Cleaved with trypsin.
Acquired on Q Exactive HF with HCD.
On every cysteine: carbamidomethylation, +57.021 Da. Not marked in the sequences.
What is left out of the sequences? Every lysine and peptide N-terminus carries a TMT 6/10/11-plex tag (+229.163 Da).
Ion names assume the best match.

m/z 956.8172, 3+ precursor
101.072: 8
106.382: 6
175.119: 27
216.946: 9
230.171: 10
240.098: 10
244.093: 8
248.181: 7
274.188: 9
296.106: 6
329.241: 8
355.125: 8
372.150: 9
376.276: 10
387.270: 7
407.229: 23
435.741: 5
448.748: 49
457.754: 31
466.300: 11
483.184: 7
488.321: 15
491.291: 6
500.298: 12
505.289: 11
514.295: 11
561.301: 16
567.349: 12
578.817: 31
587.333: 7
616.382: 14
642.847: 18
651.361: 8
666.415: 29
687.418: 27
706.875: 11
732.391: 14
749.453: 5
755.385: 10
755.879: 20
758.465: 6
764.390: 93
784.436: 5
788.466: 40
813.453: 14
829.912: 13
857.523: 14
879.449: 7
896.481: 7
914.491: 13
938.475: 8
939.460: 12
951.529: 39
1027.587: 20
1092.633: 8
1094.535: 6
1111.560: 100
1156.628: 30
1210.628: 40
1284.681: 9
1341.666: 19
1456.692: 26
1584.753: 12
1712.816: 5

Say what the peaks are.
175.12	y1
274.19	y2
387.27	y3
488.32	y4
616.38	y5
687.42	y6
788.47	y7
951.53	y8
1111.56	y9
1210.63	y10
1341.67	y11
1456.69	y12
1584.75	y13
1712.82	y14
329.24	b1
466.30	b2
567.35	b3
666.42	b4
813.45	b5
407.23	b5++
914.49	b6
457.75	b6++
1027.59	b7
514.30	b7++
1156.63	b8
578.82	b8++
1284.68	b9
642.85	b9++
706.88	b10++
764.39	b11++
829.91	b12++
879.45	b13++
1094.54	y9-NH3
749.45	b5-CH4SO
896.48	b6-H2O
448.75	b6-H2O++
505.29	b7-H2O++
1092.63	b8-CH4SO
755.39	b11-H2O++
755.88	b11-NH3++
244.09	int. QD
372.15	int. QQD
101.07	Q immonium
230.17	whole tag

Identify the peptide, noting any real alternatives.
  VHTVM(ox)TLEQQDMVCYTAQTLVR	firm